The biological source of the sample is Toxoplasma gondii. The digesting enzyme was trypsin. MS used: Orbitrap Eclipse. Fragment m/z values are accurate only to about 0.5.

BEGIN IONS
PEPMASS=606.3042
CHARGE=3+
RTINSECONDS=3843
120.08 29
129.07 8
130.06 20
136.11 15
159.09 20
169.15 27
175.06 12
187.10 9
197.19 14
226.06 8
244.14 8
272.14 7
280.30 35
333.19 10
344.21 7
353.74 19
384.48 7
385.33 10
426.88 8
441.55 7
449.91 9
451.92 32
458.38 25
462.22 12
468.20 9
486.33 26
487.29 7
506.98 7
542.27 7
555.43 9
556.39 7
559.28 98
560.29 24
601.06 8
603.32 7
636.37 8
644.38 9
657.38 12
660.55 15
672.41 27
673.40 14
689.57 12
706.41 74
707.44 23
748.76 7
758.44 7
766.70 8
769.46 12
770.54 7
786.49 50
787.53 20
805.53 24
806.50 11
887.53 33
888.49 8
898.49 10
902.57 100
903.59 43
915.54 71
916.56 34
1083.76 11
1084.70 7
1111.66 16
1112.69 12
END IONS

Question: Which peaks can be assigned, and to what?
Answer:
y1 +R: 175.06
y3 +SA: 333.19
y4 +E: 462.22
y5 +P: 559.28
y5^2: 280.30
y6 +F: 706.41
y6^2: 353.74
y7 +V: 805.53
y8 +P: 902.57
y8^2: 451.92
b2 +RD: 272.14
b3 +L: 385.33
b4 +T: 486.33
b5 +W: 672.41
b7 +NE: 915.54
b8^2 +P: 506.98
b9 +V: 1111.66
y5-17: 542.27
y11-18^2: 657.38
b6-17: 769.46
b7-17: 898.49
a6: 758.44
b7^2 or a4: 458.38
b6 or b13^2: 786.49
F immonium: 120.08
W immonium: 159.09
b4 M+1: 487.29
y5 M+1: 560.29
b5 M+1: 673.40
y6 M+1: 707.44
b6-17 M+1: 770.54
y7 M+1: 806.50
y8 M+1: 903.59
b7 M+1: 916.56
b9 M+1: 1112.69

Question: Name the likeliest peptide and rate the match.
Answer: {"RDLTWNEPVFPESAR": 0.99}

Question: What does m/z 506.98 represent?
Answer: The peak at m/z 506.98 is assigned to b8^2, which represents the first 8 residues (RDLTWNEP), charge 2+.

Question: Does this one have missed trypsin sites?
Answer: Missed sites: 1, after R1.

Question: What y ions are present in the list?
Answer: y1, y3, y4, y5, y6, y7 and y8.